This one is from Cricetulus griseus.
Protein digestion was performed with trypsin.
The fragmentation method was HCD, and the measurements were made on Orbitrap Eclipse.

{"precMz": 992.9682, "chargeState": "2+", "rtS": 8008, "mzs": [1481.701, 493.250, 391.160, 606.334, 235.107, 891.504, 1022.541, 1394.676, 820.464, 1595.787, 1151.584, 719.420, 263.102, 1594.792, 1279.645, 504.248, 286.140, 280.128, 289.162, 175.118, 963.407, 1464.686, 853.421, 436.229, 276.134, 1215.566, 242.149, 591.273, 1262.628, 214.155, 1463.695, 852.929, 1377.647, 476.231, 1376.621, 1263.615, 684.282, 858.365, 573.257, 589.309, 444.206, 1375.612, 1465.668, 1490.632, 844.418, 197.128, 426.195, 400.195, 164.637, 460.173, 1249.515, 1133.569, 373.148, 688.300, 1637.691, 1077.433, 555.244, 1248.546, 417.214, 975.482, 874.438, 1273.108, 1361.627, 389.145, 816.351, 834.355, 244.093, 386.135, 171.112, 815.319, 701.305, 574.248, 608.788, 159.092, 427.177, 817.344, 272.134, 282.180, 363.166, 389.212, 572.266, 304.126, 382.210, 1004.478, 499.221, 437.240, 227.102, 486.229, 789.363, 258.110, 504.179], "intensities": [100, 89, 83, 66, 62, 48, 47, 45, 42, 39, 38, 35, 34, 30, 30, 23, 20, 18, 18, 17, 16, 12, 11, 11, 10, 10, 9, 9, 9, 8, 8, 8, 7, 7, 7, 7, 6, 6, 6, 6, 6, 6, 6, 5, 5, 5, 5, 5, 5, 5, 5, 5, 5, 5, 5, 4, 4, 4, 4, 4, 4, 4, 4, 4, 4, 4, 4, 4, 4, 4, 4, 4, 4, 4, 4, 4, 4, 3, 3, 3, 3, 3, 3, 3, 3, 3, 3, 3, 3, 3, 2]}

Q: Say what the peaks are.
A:
175.118,y1
289.162,y2
436.229,y3
493.250,y4
606.334,y5
719.420,y6
820.464,y7
891.504,y8
1022.541,y9
1151.584,y10
1279.645,y11
1394.676,y12
1481.701,y13
1594.792,y14
263.102,b2
391.160,b3
504.248,b4
591.273,b5
834.355,b7
963.407,b8
272.134,y2-NH3
589.309,y5-NH3
1133.569,y10-H2O
1262.628,y11-NH3
1377.647,y12-NH3
1463.695,y13-H2O
1464.686,y13-NH3
852.929,y15-H2O 2+
853.421,y15-NH3 2+
373.148,b3-H2O
486.229,b4-H2O
574.248,b5-NH3
816.351,b7-H2O
235.107,a2
363.166,a3
171.112,int LG
214.155,int QL-CO
242.149,int QL
244.093,int DQ
258.110,int QE
276.134,int FQ
389.145,int QEM
417.214,int MATI
444.206,int QLSD
1595.787,y14 isotope

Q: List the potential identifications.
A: DFQLSDQEMATILGFNR
Assignment confidence: firm, 99%
Runners-up: none in contention

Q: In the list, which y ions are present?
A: y1, y2, y3, y4, y5, y6, y7, y8, y9, y10, y11, y12, y13 and y14.

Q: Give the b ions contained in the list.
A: b2, b3, b4, b5, b7 and b8.

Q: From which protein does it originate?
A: Aldose reductase-related protein 2 (AKR1B8, O08782), residues 278 to 294.